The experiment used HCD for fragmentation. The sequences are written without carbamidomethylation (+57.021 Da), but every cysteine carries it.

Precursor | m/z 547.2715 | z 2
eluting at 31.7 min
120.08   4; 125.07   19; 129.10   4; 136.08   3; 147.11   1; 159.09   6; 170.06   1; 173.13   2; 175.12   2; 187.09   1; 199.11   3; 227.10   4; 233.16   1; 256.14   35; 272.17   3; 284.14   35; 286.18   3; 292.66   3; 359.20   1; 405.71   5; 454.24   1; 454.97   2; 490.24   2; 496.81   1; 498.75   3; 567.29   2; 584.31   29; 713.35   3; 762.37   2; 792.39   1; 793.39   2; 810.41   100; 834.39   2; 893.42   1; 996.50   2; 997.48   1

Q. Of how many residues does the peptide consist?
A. A total of 9 residues.

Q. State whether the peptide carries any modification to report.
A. Modifications to report: none.

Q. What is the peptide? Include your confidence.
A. PWPEPQSPR (90%)

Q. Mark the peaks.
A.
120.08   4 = unassigned; 125.07   19 = unassigned; 129.10   4 = unassigned; 136.08   3 = unassigned; 147.11   1 = unassigned; 159.09   6 = immonium W; 170.06   1 = unassigned; 173.13   2 = unassigned; 175.12   2 = y1; 187.09   1 = unassigned; 199.11   3 = internal PE-CO; 227.10   4 = internal PE; 233.16   1 = unassigned; 256.14   35 = a2; 272.17   3 = y2; 284.14   35 = b2; 286.18   3 = unassigned; 292.66   3 = y5++; 359.20   1 = y3; 405.71   5 = y7++; 454.24   1 = unassigned; 454.97   2 = unassigned; 490.24   2 = y8-NH3++; 496.81   1 = unassigned; 498.75   3 = y8++; 567.29   2 = y5-NH3; 584.31   29 = y5; 713.35   3 = y6; 762.37   2 = unassigned; 792.39   1 = y7-H2O; 793.39   2 = y7-NH3; 810.41   100 = y7; 834.39   2 = unassigned; 893.42   1 = unassigned; 996.50   2 = unassigned; 997.48   1 = unassigned

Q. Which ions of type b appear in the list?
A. b2.

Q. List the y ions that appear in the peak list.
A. y1, y2, y3, y5, y6, y7 and y8.

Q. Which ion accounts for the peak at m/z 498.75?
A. The signal at m/z 498.75 is annotated y8++: the last 8 residues (WPEPQSPR), charge 2+.

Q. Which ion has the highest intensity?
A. Peak m/z 810.41 -> y7: the last 7 residues (PEPQSPR), charge 1+.